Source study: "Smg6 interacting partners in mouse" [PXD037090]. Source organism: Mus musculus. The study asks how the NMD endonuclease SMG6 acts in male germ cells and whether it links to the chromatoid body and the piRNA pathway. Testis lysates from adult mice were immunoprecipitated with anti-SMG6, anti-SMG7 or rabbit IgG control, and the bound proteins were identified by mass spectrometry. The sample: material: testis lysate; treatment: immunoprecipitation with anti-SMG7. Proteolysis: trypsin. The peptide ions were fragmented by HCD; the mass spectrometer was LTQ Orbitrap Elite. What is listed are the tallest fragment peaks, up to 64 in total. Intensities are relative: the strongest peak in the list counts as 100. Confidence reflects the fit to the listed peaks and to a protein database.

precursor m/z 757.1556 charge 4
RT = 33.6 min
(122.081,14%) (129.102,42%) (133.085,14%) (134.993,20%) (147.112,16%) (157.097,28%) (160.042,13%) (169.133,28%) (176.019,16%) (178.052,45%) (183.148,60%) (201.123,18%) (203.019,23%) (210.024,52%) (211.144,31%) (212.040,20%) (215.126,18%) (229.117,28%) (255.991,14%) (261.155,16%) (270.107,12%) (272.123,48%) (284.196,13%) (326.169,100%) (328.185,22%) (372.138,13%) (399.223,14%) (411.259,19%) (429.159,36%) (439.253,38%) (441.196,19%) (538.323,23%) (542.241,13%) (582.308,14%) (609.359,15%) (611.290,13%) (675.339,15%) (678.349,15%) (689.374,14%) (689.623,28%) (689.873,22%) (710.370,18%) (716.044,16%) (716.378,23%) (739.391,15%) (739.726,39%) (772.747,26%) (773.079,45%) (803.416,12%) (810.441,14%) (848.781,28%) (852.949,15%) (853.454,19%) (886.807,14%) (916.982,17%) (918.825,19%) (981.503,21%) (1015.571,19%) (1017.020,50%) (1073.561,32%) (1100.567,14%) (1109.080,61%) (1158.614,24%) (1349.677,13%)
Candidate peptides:
#1 VGDPLDLVALAEQVQKADEFIRANATNK | 99%
Formula: C132H217N37O44
Calculated monoisotopic mass: 3024.5880 Da
Precursor error: +1.7 ppm
Bonds covered: 17 of 27
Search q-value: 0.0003
Source protein: Uncharacterized protein C1orf50 homolog (Q5EBG8)
Protein positions: 50-77
Protein's organism: Mus musculus
Observed mass: 3024.593 Da
Residues whose order the peaks leave open: V1-G2, P4-L5, A17-D18, E19-T26
Annotation:
(122.081,14%)(?) (129.102,42%)(a2) (133.085,14%)(?) (134.993,20%)(?) (147.112,16%)(y1) (157.097,28%)(b2) (160.042,13%)(?) (169.133,28%)(?) (176.019,16%)(?) (178.052,45%)(?) (183.148,60%)(?) (201.123,18%)(?) (203.019,23%)(?) (210.024,52%)(?) (211.144,31%)(?) (212.040,20%)(?) (215.126,18%)(?) (229.117,28%)(?) (255.991,14%)(?) (261.155,16%)(y2) (270.107,12%)(int(GDP)) (272.123,48%)(b3) (284.196,13%)(int(LVA)) (326.169,100%)(int(DPL)) (328.185,22%)(int(DLV)) (372.138,13%)(?) (399.223,14%)(int(DLVA)) (411.259,19%)(?) (429.159,36%)(?) (439.253,38%)(int(PLDL)) (441.196,19%)(int(DPLD)) (538.323,23%)(int(PLDLV)) (542.241,13%)(?) (582.308,14%)(y10++) (609.359,15%)(int(PLDLVA)) (611.290,13%)(?) (675.339,15%)(y12++) (678.349,15%)(y18+++) (689.374,14%)(y25++++) (689.623,28%)(y25++++ isotope) (689.873,22%)(y25++++ 2nd isotope) (710.370,18%)(b7) (716.044,16%)(y19+++) (716.378,23%)(y19+++ isotope) (739.391,15%)(y13++) (739.726,39%)(y20+++) (772.747,26%)(y21+++) (773.079,45%)(y21+++ isotope) (803.416,12%)(y14++) (810.441,14%)(y22+++) (848.781,28%)(y23+++) (852.949,15%)(y15++) (853.454,19%)(y15++ isotope) (886.807,14%)(?) (916.982,17%)(y16++) (918.825,19%)(y25+++) (981.503,21%)(y17++) (1015.571,19%)(?) (1017.020,50%)(y18++) (1073.561,32%)(y19++) (1100.567,14%)(y20-NH3++) (1109.080,61%)(y20++) (1158.614,24%)(y21++) (1349.677,13%)(y12)